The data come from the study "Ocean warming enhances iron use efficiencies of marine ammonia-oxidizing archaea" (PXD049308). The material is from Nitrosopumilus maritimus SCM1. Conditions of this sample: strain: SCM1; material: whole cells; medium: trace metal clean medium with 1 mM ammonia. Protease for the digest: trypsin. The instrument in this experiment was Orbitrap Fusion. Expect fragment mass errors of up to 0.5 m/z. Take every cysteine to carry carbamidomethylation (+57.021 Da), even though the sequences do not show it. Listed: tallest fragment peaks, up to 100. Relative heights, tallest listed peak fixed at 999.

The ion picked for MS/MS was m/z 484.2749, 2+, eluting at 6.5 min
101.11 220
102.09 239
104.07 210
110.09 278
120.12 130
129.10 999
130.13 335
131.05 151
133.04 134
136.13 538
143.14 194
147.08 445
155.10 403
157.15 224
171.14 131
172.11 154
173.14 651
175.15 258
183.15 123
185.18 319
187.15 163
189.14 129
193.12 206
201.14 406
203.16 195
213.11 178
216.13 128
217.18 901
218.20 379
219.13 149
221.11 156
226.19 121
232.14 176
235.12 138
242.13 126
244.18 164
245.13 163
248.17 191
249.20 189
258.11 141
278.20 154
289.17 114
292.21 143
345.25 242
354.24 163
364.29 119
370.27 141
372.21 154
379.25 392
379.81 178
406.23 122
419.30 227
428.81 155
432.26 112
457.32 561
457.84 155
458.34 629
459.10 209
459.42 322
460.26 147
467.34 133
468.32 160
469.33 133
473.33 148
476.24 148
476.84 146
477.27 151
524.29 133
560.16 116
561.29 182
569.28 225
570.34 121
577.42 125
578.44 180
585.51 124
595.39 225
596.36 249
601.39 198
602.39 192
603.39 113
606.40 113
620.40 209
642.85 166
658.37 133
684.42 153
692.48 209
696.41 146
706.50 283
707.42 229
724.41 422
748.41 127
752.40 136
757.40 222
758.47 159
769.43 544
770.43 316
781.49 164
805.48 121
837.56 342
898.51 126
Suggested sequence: MLQHPLTK 98%
Modified residues: none; Formula: C43H74N12O11S; Calculated mass: 966.5321 Da; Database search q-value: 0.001; From protein: Probable transaldolase (tal, A9A413); Residues: 193-200; Order not fixed by the main ion series: M1-Q3, P5-L6
Labelled peaks: immonium H 110.09, y1-H2O 129.10, y1 147.08, a2 217.18, y2 248.17, a3 345.25, y4 458.34, y5 595.39